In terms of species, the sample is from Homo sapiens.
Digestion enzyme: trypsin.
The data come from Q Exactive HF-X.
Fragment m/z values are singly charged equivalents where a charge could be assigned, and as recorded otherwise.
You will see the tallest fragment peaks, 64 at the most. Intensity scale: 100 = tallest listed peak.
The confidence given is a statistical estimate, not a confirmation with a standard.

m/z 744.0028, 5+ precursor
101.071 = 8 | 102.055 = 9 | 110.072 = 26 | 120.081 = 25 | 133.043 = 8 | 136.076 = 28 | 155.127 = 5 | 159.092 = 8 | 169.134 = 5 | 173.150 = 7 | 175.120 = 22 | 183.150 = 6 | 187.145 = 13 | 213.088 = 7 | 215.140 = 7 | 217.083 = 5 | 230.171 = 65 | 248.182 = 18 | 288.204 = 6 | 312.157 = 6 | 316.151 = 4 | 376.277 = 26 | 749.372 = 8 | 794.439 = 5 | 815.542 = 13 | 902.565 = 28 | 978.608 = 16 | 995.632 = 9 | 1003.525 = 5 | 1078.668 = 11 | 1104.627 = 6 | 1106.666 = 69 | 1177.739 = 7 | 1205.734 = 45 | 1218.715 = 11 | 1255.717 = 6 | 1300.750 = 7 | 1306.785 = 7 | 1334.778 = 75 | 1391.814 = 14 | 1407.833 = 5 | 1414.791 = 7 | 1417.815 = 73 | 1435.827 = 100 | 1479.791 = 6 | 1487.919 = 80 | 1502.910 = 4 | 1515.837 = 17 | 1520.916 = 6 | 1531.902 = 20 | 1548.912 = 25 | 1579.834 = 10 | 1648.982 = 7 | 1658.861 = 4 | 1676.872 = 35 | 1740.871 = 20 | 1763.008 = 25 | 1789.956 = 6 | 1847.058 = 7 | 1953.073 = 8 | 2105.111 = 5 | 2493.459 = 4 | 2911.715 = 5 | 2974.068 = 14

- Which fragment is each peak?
  101.07 = Q immonium, 102.06 = E immonium, 133.04 = C(cam) immonium, 136.08 = Y immonium, 175.12 = y1, 187.15 = internal TI-CO, 215.14 = internal TI, 217.08 = internal DT, 230.17 = whole tag, 288.20 = y2, 316.15 = internal VDT, 815.54 = b3, 902.57 = y5, 978.61 = b4, 1078.67 = a5, 1104.63 = y7, 1106.67 = b5, 1177.74 = a6, 1205.73 = b6, 1300.75 = y9-CH4SO, 1306.79 = a7, 1334.78 = b7, 1407.83 = a8, 1414.79 = y10-CH4SO, 1417.82 = b8-H2O, 1435.83 = b8, 1515.84 = y11-CH4SO, 1520.92 = a9, 1548.91 = b9, 1579.83 = y11, 1763.01 = b11

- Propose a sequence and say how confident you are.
  (+229.16)-VK(+229.16)EYQVETIVDTLC(+57.02)TNM(+15.99)LSDK(+229.16)EQLR (0.99)

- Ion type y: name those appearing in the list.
  y1, y2, y5, y7 and y11.